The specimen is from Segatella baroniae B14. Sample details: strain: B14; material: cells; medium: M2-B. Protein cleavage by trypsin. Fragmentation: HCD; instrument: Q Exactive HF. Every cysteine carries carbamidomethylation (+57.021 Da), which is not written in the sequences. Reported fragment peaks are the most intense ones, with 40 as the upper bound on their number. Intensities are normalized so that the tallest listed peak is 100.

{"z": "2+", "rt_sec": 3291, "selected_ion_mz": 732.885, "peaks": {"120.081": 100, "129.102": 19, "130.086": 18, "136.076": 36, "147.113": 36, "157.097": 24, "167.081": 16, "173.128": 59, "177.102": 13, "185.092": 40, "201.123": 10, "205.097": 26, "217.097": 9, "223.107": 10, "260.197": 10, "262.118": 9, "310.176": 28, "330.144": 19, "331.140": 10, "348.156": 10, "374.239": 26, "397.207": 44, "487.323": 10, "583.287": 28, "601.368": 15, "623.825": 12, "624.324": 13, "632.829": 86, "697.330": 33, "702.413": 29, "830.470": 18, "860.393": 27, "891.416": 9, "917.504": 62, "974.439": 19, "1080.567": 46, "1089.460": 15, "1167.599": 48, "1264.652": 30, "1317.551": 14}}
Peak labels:
ion	m/z
y1 +K	147.113
y2 +L	260.197
y3 +N	374.239
y4 +I	487.323
y5 +N	601.368
y6 +T	702.413
y7 +Q	830.470
y8 +S	917.504
y9 +Y	1080.567
y10 +S	1167.599
y11 +P	1264.652
y11²⁺	632.829
b2 +SL	201.123
y1-H2O	129.102
y1-NH3	130.086
y11-H2O²⁺	623.825
a2	173.128
internal PS-CO	157.097
internal PS-H2O	167.081
internal PS	185.092
internal PSY-H2O	330.144
internal PSY	348.156
imm Y	136.076
y11-H2O²⁺ isotope	624.324
Best candidate: SLPSYSQTNINLK
Match probability: 0.99
Runners-up: nothing close
Elemental formula: C64H105N17O22; Theoretical neutral mass: 1463.7620 Da; From protein: Putative TonB dependent receptor (PBR_1641, D8DVN3); Location: 703-715; Species: Segatella baroniae; Measured neutral mass: 1463.755 Da; Order taken from the database: S1-L2
Likely co-fragmented peptide: FGGNNNYNWSYK [z=2] - b2 205.097, b3 262.118, y2 310.176, y3 397.207, y4 583.287, y5 697.330, y6 860.393, y7 974.439